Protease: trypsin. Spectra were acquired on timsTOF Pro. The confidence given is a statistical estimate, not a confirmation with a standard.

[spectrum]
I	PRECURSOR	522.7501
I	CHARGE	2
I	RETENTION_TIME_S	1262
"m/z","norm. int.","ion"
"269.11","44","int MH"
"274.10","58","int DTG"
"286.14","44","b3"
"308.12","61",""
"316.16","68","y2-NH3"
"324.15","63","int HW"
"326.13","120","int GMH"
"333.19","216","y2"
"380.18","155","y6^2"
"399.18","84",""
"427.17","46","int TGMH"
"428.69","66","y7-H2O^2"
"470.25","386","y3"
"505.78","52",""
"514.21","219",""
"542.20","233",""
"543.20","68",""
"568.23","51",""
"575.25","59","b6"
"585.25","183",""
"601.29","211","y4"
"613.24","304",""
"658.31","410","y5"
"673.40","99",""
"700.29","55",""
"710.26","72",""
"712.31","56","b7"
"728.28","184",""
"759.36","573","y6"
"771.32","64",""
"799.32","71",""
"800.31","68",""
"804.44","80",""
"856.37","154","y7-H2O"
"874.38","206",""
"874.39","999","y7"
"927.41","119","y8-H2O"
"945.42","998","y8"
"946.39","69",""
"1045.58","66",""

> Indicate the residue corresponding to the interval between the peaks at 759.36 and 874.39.
The gap is 115.03, which matches aspartate (D), residue mass 115.03.

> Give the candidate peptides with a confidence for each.
VADTGMHWK (prob. 99%)

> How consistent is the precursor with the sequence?
Theory gives m/z 522.7502; the error is then -0.2 ppm.

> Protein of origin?
Conserved hypothetical cytosolic protein (CCNA_01109, A0A0H3C8N6), residues 484 to 492.

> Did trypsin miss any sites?
Count: 0.

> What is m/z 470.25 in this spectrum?
The ion at m/z 470.25 is y3, corresponding to the last 3 residues (HWK), charge 1+.